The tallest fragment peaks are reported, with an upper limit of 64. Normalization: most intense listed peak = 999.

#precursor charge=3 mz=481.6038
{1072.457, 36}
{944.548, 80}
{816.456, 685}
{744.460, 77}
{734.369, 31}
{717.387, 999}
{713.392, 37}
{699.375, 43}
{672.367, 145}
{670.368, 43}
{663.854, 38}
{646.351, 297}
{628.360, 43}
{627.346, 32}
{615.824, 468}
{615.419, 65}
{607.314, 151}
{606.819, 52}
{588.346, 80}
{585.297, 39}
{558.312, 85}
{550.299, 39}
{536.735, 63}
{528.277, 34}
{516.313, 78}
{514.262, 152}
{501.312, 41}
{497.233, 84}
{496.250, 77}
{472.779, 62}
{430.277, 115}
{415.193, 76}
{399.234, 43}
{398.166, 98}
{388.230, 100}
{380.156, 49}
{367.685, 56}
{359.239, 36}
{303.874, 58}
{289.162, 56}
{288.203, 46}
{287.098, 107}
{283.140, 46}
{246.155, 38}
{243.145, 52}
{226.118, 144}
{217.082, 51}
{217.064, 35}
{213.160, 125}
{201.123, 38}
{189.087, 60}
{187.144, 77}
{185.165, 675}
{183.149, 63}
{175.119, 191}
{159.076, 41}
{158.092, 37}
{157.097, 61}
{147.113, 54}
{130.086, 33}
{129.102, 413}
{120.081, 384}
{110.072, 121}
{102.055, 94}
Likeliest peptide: VLN[Deamidated]GNKVASEALAR
Estimated probability: 98%
Alternative assignments: none found
Modified residues: deamidation on N3; Theoretical neutral mass: 1441.7889 Da; Intensity explained: 62%; Backbone bonds with an ion: 11 of 13; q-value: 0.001; Protein's organism: Homo sapiens; Neutral mass: 1441.790 Da
Assignments: 175.119 = y1 +R | 246.155 = y2 +A | 359.239 = y3 +L | 430.277 = y4 +A | 646.351 = y6 +SE | 717.387 = y7 +A | 816.456 = y8 +V | 944.548 = y9 +K | 472.779 = y9^2 | 558.312 = y11^2 +GN | 615.824 = y12^2 +N[Deamidated] | 672.367 = y13^2 +L | 213.160 = b2 +VL | 627.346 = b6 | 158.092 = y1-NH3 | 699.375 = y7-H2O | 606.819 = y12-H2O^2 | 607.314 = y12-NH3^2 | 663.854 = y13-NH3^2 | 185.165 = a2 | 159.076 = int. AS | 189.087 = int. SE-CO | 217.082 = int. SE | 243.145 = int. NK | 287.098 = int. N[Deamidated]GN | 399.234 = int. GNKV | 415.193 = int. N[Deamidated]GNK | 102.055 = Imm-E

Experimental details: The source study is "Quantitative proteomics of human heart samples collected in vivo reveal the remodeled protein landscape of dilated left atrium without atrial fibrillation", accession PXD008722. Sample origin: Homo sapiens. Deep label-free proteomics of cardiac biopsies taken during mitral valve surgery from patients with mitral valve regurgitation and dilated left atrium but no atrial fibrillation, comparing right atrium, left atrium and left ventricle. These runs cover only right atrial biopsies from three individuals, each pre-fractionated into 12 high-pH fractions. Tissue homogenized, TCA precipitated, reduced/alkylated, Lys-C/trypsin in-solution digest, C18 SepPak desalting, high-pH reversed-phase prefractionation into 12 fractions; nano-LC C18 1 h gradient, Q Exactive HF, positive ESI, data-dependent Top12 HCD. The sample: material: right atrium biopsy; clinical group: mitral valve regurgitation; fraction: 1. Enzyme used for proteolysis: trypsin. Fragmentation: HCD.